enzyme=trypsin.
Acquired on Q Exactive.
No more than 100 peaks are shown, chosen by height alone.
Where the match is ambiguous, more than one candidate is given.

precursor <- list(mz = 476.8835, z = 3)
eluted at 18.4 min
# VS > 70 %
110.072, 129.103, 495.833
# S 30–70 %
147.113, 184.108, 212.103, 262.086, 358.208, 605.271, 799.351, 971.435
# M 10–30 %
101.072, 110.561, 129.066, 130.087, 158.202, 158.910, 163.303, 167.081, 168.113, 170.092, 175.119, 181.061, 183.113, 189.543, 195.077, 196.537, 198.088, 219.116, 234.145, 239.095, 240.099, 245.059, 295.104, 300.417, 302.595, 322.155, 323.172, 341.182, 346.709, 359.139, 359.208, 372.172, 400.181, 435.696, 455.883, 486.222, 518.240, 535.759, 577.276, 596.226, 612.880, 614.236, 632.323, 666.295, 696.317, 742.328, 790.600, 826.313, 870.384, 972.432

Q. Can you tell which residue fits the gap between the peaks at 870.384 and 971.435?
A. For a gap of 101.051, the match is threonine (T), with residue mass 101.048.

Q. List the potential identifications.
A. PNM(+15.99)VTAGHSC(+57.02)PNK
Match confidence: confident, 99%
Lower-ranked matches: none

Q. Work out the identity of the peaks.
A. [(129.103, "y1-H2O+"), (110.072, "immonium H"), (358.208, "y3+"), (212.103, "b2+"), (605.271, "y5+"), (147.113, "y1+"), (971.435, "y9+"), (262.086, "internal-NM(+15.99)"), (799.351, "y7+"), (184.108, "a2+"), (130.087, "y1-NH3+"), (486.222, "y9++"), (359.139, "b3+"), (870.384, "y8+"), (341.182, "y3-NH3+"), (666.295, "y12++"), (400.181, "y7++"), (742.328, "y6+"), (129.066, "internal-AG"), (101.072, "internal-AG-CO"), (518.240, "y4+"), (535.759, "y10++"), (972.432, "y9+ M+1"), (435.696, "y8++"), (359.208, "y3+ M+1"), (195.077, "b2-NH3+")]

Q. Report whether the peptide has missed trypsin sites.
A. No missed sites.

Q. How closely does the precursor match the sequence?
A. The m/z should be 476.8835 in theory, so the error is +0.1 ppm.

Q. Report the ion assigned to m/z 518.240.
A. The m/z 518.240 peak is y4+, meaning the last 4 residues (CPNK), charge 1+.